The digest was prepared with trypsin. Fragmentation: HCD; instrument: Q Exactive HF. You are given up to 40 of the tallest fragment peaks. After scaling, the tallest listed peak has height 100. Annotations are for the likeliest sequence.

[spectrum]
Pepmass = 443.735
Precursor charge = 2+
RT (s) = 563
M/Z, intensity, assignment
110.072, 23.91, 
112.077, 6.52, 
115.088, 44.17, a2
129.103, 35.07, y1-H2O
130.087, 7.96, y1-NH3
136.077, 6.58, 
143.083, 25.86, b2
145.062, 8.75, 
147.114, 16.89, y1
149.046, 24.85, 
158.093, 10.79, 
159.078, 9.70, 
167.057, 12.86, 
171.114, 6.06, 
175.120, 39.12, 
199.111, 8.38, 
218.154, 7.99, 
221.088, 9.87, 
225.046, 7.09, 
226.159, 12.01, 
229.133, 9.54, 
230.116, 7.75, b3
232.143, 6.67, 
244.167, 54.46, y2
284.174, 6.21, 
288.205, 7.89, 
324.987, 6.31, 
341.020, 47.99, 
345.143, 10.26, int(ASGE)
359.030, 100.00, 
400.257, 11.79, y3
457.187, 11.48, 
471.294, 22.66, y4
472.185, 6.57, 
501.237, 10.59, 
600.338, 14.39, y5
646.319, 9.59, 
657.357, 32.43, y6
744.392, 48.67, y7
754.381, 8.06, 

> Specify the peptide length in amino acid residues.
Residues: 9.

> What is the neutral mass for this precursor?
Mass (neutral) 885.455 Da, computed as (m/z − 1.00728) × 2.

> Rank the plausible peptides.
AASGEAK(fo)PK
Chance of being right: 90%
Competing matches: -

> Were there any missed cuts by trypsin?
Missed sites: 0.

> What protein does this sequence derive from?
Histone H1.4 (H1-4, P10412), residues 111 to 119; the same sequence is also encoded elsewhere (other genes: 2).

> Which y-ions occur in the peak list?
y1, y2, y3, y4, y5, y6 and y7.

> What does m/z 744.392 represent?
Assignment for m/z 744.392: y7, i.e. the last 7 residues (SGEAKPK), charge 1+.